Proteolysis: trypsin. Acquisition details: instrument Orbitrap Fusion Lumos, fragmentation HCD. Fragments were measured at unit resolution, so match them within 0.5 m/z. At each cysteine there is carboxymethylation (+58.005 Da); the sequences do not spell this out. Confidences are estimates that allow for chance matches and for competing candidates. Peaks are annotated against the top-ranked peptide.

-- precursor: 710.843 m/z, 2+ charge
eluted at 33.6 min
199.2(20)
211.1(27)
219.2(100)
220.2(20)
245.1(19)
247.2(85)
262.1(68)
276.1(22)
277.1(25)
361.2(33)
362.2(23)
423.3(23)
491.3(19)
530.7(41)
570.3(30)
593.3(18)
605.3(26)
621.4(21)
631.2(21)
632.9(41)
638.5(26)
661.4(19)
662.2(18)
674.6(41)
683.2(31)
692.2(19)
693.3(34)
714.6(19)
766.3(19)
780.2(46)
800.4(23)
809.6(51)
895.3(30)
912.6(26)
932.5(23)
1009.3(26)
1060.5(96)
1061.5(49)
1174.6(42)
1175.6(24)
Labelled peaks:
a2+ 219.2
y8+ 1060.5
b2+ 247.2
y8+ M+1 1061.5
y9+ 1174.6
y8++ 530.7
b3+ 361.2
y4+ 570.3
y2-H2O+ 277.1
y9+ M+1 1175.6
y3+ 423.3
y6+ 800.4
b5+ 621.4
y10++ 661.4
a5+ 593.3
Proposed peptide: VFNPYTEFKEF
P(correct): 99%
PTMs: none
Backbone bonds with an ion: 6 of 10
Source protein: EF-hand domain-containing protein D2 (Efhd2, Q9D8Y0)
Residues: 79-89
Protein's organism: Mus musculus
Neutral mass: 1419.671 Da
Stretches of unproven order: P4-Y5, T6-E7, K9-F11